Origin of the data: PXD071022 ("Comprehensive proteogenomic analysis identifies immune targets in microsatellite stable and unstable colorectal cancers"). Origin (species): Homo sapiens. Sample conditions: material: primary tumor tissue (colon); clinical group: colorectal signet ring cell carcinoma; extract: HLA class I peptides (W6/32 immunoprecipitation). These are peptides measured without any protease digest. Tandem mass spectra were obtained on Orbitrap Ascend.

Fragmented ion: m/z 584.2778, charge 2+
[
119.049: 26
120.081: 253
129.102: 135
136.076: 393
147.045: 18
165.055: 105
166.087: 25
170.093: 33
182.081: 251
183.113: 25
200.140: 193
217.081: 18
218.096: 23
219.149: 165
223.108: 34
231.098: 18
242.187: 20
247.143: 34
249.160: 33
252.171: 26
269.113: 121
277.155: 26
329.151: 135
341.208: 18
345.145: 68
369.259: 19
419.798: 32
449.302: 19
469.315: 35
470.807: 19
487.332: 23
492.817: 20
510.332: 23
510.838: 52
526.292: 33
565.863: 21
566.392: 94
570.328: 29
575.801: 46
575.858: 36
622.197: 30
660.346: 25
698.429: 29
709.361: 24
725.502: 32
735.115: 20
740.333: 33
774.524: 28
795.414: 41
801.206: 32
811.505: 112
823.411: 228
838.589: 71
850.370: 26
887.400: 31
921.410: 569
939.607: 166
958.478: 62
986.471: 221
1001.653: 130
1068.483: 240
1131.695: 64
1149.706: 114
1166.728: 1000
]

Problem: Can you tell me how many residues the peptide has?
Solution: Its length is 9 residues.

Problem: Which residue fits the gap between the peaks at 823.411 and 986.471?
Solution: Gap: 163.060 | Match: tyrosine (Y) | Residue mass: 163.063

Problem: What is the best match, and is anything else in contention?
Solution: VFADRAYYY
Match confidence: 0.99

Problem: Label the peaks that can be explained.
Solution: y_1 (182.081); y_2 (345.145); y_6 (850.370); y_7 (921.410); y_8 (1068.483); b_2 (247.143); b_6 (660.346); b_7 (823.411); b_8 (986.471); a_2 (219.149); a_7 (795.414); a_8 (958.478); immonium F (120.081); immonium Y (136.076)
Probable co-eluting peptide: NLKLKKIYF/2 at m/z 583.87, with y_1 (166.087); y_2 (329.151); b_4 (469.315); y_4 (570.328); b_6 (725.502); y_6 (811.505); b_7 (838.589); y_7 (939.607); b_8 (1001.653)